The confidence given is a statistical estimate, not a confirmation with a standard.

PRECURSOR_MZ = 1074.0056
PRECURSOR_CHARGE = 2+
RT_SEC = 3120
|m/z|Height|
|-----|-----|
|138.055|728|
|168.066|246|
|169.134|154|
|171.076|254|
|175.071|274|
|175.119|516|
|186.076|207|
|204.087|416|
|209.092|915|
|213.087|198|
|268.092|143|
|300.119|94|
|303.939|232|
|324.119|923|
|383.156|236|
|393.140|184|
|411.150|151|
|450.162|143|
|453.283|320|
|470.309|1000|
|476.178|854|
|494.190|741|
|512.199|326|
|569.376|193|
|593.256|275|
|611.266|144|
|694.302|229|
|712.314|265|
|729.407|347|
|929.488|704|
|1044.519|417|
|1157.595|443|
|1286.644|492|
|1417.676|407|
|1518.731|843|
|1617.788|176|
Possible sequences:
* EPDSTVTMELDAEC[Carbamidomethyl]VPVVR (0.99)
Mods: carbamidomethylation on C14; Error: +2.1 ppm; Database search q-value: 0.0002; From protein: Galectin-3-binding protein (LGALS3BP, A0A3Q2I8H8); Residues: 188-206; Observed mass: 2145.997 Da
Labelled peaks:
ion	m/z
y1+	175.119
b2-H2O+	209.092
int(PD)	213.087
int(PDS)	300.119
b3-H2O+	324.119
b4-H2O+	411.150
y4-NH3+	453.283
y4+	470.309
b5-H2O+	512.199
y5+	569.376
b6-H2O+	611.266
b7-H2O+	712.314
y6+	729.407
y8+	929.488
y9+	1044.519
y10+	1157.595
y11+	1286.644
y12+	1417.676
y13+	1518.731
y14+	1617.788

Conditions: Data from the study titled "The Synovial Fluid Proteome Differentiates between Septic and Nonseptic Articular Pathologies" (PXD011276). Source organism: Equus caballus. The study profiles the equine synovial fluid proteome to find protein markers that separate septic from non-septic joint disease, and osteoarthritis from osteochondrosis. Synovial fluid from clinically diagnosed horses and from healthy abattoir joints was compared by label-free quantitative proteomics. The runs here cover the healthy, osteoarthritis and osteochondrosis groups. Sample details: material: synovial fluid; health: osteochondrosis; extract: ProteoMiner low-abundance protein enrichment, on-bead tryptic digest. Proteolytic enzyme: trypsin. Instrument used: Q Exactive.